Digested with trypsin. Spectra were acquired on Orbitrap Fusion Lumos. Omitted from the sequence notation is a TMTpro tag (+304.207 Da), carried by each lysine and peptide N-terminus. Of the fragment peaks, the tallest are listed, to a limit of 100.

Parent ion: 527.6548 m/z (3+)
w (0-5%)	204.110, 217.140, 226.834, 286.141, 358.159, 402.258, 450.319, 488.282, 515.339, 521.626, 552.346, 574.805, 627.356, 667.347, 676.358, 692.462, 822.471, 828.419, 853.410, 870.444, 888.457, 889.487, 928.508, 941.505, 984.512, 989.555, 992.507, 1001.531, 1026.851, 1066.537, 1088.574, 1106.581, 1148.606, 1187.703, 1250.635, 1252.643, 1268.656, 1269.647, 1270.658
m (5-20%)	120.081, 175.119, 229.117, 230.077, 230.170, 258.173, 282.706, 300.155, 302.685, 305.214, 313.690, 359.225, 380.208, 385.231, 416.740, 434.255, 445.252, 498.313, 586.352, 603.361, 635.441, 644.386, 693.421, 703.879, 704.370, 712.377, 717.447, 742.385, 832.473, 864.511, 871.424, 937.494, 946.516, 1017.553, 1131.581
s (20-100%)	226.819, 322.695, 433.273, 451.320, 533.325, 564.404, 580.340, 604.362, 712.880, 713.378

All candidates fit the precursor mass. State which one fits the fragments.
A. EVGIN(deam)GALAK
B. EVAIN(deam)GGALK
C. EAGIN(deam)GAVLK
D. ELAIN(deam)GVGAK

Final answer: B, EVAIN(deam)GGALK. Matched fragment ions of the b and y series: 5 for A, 14 for B, 5 for C and 2 for D.

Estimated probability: 0.99
Fragment assignments: 451.32 (y1+), 564.40 (y2+), 282.71 (y2++), 635.44 (y3+), 692.46 (y4+), 864.51 (y6+), 434.26 (b1+), 533.33 (b2+), 604.36 (b3+), 717.45 (b4+), 832.47 (b5+), 889.49 (b6+), 946.52 (b7+), 1017.55 (b8+), 586.35 (b3-H2O+), 928.51 (b7-H2O+), 989.56 (a8+), 230.08 (N(deam)GG internal), 286.14 (IN(deam)G internal), 300.16 (AIN(deam) internal), 305.21 (intact tag)